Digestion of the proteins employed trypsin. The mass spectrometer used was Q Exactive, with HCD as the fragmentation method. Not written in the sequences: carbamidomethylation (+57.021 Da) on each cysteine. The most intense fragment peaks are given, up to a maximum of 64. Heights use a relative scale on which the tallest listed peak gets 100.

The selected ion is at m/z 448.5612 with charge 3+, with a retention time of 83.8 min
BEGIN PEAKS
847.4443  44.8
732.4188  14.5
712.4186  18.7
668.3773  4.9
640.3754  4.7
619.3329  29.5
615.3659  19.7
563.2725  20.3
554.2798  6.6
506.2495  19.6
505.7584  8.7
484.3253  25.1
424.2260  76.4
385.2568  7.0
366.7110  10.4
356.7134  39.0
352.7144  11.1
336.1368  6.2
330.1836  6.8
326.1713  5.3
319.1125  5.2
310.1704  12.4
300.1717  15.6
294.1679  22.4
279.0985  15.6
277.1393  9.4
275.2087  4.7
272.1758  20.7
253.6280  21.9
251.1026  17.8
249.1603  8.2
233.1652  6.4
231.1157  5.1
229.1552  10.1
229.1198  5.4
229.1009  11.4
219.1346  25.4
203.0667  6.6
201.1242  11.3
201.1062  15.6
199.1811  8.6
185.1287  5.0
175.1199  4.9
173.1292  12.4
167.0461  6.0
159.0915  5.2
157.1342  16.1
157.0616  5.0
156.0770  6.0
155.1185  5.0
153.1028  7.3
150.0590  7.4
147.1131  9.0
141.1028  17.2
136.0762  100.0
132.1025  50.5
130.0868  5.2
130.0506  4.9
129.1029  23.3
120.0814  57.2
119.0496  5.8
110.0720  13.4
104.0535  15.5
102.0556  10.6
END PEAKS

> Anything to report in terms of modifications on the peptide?
Negative.

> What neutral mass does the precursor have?
Computed: 1342.662 Da. Method: (m/z − 1.00728) × 3.

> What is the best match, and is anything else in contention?
HRPDLIDYDSL (confidence 99%)

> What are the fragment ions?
[(136.0762, "immonium Y"), (424.2260, "b7++"), (132.1025, "y1"), (847.4443, "b7"), (619.3329, "b5"), (219.1346, "y2"), (294.1679, "b2"), (253.6280, "b4++"), (563.2725, "b9++"), (506.2495, "b4"), (251.1026, "internal DY-CO"), (279.0985, "internal DY"), (732.4188, "b6"), (110.0720, "immonium H"), (310.1704, "b5++"), (201.1242, "y2-H2O"), (366.7110, "b6++"), (277.1393, "b2-NH3"), (505.7584, "b8++"), (203.0667, "internal DS"), (554.2798, "internal PDLID"), (229.1198, "internal DL"), (326.1713, "internal PDL")]

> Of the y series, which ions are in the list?
y1 and y2.

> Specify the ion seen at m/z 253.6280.
That peak, m/z 253.6280, is b4++: the first 4 residues (HRPD), charge 2+.